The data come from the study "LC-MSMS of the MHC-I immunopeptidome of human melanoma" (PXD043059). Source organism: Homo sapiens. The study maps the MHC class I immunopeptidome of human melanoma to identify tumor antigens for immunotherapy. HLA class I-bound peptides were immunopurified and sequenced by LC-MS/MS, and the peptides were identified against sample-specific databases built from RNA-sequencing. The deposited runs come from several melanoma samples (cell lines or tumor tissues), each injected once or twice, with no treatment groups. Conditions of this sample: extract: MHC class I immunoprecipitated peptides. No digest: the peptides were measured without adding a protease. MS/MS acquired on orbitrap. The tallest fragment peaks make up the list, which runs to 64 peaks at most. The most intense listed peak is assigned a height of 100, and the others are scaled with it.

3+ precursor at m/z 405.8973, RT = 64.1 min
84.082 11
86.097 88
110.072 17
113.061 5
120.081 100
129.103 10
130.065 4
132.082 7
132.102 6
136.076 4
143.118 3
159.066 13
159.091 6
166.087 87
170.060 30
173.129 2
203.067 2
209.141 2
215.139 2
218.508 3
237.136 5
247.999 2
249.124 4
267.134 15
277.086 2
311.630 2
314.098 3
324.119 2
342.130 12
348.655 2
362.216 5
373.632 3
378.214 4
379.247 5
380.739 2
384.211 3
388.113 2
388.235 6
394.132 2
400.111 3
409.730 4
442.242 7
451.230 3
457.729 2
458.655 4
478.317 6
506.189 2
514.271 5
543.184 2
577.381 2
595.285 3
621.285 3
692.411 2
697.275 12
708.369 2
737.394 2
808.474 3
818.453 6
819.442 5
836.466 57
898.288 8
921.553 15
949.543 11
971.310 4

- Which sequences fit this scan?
  KIHVVDSGLTF [0.99]

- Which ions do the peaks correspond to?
  84.082 (immonium K-NH3), 86.097 (immonium L/I), 110.072 (immonium H), 120.081 (immonium F), 166.087 (y1), 203.067 (internal-DS), 209.141 (internal-HV-CO), 215.139 (internal-LT), 237.136 (internal-HV), 249.124 (y2-H2O), 267.134 (y2), 362.216 (b3-NH3), 379.247 (b3), 409.730 (b8-H2O 2+), 451.230 (internal-HVVD), 478.317 (b4), 577.381 (b5), 621.285 (y6-H2O), 692.411 (b6), 808.474 (a8), 818.453 (b8-H2O), 819.442 (b8-NH3), 836.466 (b8), 921.553 (a9), 949.543 (b9)

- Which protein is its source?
  Cytosolic phospholipase A2 (PLA2G4A, P47712), residues 544 to 554.

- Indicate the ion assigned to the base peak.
  Ion: immonium F. m/z: 120.081. Corresponds to the immonium ion of phenylalanine.

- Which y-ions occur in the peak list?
  y1 and y2.

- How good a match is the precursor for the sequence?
  The computed m/z is 405.8959; the error is therefore +3.4 ppm.